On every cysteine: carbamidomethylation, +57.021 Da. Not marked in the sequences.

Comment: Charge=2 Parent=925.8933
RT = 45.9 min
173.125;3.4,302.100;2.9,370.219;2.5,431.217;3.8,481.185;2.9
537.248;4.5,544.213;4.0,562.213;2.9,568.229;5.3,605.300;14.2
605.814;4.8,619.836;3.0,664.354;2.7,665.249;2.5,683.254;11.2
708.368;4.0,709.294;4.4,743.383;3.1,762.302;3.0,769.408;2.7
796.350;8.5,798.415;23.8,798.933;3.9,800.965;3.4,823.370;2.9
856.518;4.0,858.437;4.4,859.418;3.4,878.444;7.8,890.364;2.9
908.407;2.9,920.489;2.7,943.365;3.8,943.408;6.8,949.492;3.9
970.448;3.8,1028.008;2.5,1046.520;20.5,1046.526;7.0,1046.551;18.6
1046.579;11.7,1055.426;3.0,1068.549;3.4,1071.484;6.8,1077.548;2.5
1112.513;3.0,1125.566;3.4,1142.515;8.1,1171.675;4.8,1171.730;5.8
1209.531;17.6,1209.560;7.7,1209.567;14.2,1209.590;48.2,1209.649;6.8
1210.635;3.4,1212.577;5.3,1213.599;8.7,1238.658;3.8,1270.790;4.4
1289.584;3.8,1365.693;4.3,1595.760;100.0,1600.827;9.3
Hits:
* TVMDDFAQFLDTCCK	secure, 99%
PTMs: only the fixed ones; Elemental formula: C78H119N19O27S3; Calculated monoisotopic mass: 1849.7685 Da; Mass error: +1.9 ppm; Matched intensity: 15%; Cleavages seen: 7 of 14; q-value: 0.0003; Measured neutral mass: 1849.772 Da; Residues whose order the peaks leave open: T1-D5, T12-K15
Peak labels: a2 at 173.125, b5-H2O at 544.213, b5 at 562.213, y4 at 568.229, y5-H2O at 665.249, y5 at 683.254, b6 at 709.294, b7-H2O at 762.302, y6 at 796.350, b8-H2O at 890.364, b8 at 908.407, y7 at 943.408, b9 at 1055.426, y8 at 1071.484, y9 at 1142.515, y10 at 1289.584

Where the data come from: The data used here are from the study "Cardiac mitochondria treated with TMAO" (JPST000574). Sample species: Mus musculus. The study asks whether trimethylamine N-oxide (TMAO), elevated when brown adipose tissue fails in heart failure, impairs cardiac mitochondria. Cardiac mitochondrial fractions from wild-type mice infused with TMAO or PBS were separated by SDS-PAGE; each lane was cut into 7 gel sections and each section digested and injected in duplicate. Digestion of the proteins employed trypsin. Instrument: TripleTOF 5600.